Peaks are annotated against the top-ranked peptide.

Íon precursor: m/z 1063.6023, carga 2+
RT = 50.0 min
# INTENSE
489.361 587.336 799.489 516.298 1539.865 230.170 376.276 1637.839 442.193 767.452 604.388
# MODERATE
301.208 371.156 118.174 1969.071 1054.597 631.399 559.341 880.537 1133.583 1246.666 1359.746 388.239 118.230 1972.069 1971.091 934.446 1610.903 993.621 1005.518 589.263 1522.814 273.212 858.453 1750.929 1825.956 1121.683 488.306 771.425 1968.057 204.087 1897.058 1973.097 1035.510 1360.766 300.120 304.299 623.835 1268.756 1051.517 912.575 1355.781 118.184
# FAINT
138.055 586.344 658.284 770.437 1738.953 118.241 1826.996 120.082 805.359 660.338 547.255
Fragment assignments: imm F at 120.082; tag ion at 230.170; a1+ at 273.212; b1+ at 301.208; y1+ at 376.276; b2+ at 388.239; a3+ at 488.306; y2+ at 489.361; b3+ at 516.298; internal PSSFQ at 547.255; a4+ at 559.341; b4+ at 587.336; y3+ at 604.388; internal PSSFQL at 660.338; y4+ at 767.452; y11++ at 770.437; b6+ at 771.425; b7+ at 858.453; y5+ at 880.537; y6+ at 993.621; b8+ at 1005.518; precursor-H2O++ at 1054.597; y7+ at 1121.683; b9+ at 1133.583; b10+ at 1246.666; y8+ at 1268.756; y9+ at 1355.781; b11+ at 1359.746; b12+ at 1522.814; y11+ at 1539.865; y12+ at 1610.903; b13+ at 1637.839; y13+ at 1738.953; b14+ at 1750.929
Candidate peptides:
1. [TMT6plex]-ASQAPSSFQLLYDLK[TMT6plex], probability 99%
Calculated monoisotopic mass: 2125.1825 Da
Precursor error: +3.5 ppm
Intensity explained: 68%
Backbone bonds with an ion: 13 of 14
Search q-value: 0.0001

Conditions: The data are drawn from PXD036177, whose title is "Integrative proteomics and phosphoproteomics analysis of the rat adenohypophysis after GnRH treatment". The sample was taken from Rattus norvegicus. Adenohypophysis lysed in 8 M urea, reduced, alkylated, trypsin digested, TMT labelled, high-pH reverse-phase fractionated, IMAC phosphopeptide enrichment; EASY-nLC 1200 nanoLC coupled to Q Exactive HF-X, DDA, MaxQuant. Digestion protease: trypsin. MS/MS fragmentation: HCD.